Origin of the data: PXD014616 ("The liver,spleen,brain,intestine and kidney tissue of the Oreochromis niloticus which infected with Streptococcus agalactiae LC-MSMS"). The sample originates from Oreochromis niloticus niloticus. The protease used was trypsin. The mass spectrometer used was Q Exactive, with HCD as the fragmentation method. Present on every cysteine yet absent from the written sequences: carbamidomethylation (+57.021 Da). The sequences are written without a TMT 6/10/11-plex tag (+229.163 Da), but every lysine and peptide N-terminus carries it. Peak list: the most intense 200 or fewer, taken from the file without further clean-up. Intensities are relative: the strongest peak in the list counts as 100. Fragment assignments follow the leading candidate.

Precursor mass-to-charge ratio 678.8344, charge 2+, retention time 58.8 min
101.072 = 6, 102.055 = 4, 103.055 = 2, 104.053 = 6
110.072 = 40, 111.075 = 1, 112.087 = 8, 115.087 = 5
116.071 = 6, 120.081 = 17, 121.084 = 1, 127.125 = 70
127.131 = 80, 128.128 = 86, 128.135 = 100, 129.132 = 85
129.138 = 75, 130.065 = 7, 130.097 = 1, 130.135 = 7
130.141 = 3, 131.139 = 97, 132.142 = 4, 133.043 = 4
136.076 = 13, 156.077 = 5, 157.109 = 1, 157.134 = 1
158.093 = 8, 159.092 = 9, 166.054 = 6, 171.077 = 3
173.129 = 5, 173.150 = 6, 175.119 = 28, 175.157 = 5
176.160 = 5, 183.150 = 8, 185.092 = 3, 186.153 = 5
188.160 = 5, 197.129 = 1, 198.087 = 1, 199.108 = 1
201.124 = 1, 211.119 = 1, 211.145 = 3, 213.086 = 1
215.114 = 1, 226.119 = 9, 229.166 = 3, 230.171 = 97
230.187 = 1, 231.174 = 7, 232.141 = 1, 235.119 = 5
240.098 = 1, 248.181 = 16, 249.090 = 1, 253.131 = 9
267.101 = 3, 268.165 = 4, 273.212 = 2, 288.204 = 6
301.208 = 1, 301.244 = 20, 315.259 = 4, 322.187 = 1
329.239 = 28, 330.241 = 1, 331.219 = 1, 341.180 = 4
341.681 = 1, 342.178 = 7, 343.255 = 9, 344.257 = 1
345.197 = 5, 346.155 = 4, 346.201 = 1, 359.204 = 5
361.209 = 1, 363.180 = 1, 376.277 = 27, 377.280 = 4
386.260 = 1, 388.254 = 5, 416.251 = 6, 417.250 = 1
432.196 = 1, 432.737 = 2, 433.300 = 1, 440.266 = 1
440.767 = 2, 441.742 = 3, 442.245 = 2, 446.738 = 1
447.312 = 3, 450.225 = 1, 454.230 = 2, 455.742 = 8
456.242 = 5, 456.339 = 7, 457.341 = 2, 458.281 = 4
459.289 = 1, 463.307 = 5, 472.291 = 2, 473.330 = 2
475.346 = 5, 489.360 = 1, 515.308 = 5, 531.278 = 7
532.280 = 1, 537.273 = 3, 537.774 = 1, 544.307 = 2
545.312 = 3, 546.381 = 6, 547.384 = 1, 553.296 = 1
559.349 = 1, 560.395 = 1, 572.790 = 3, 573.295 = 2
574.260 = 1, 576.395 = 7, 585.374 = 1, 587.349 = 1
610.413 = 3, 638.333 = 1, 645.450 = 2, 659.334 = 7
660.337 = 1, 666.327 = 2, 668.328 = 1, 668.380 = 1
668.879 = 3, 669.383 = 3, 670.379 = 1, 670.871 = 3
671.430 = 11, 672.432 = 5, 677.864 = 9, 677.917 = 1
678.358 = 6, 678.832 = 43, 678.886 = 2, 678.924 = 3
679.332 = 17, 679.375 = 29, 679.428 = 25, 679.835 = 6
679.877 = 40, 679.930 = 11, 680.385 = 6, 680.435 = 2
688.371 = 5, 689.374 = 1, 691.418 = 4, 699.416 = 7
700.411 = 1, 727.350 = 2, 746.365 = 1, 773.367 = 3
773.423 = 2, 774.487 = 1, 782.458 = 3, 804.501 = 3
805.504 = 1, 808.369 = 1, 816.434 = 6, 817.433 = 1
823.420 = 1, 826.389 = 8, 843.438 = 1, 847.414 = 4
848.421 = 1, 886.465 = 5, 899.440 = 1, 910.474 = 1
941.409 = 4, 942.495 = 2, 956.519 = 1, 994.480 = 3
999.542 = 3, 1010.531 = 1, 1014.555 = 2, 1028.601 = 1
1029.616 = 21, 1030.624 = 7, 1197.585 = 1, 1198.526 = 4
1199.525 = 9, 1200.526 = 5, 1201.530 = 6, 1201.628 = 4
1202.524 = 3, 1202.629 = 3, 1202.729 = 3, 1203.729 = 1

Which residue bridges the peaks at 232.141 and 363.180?
The peaks are 131.039 apart, matching methionine (M) with residue mass 131.040.

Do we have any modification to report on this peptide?
No, none.

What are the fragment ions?
101.07 imm(Q), 104.05 imm(M), 112.09 imm(R-NH3), 120.08 imm(F), 121.08 imm(F) iso1, 127.13 reporter, 127.13 reporter, 128.13 reporter, 128.14 reporter, 129.13 reporter, 129.14 reporter, 130.14 reporter, 130.14 reporter, 131.14 reporter, 132.14 reporter iso1, 157.11 y(1)-H2O, 158.09 y(1)-NH3, 159.09 imm(W), 175.12 y(1), 215.11 y(2)-NH3, 230.17 tag ion, 231.17 tag ion iso1, 232.14 y(2), 346.16 y(3)-NH3, 363.18 y(3), 388.25 a(1), 416.25 b(1), 531.28 b(2), 532.28 b(2) iso1, 659.33 b(3), 660.34 b(3) iso1, 678.83 parent 2+, 679.33 parent 2+ iso1, 679.84 parent 2+ iso2, 746.37 b(4), 808.37 y(7)-H2O, 826.39 y(7), 847.41 b(5), 848.42 b(5) iso1, 941.41 y(8), 994.48 b(6)

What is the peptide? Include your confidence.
{"WDQSTFMGR": "99%"}

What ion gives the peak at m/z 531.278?
The m/z 531.278 peak is b(2), meaning the first 2 residues (WD), charge 1+.

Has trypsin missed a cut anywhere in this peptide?
No.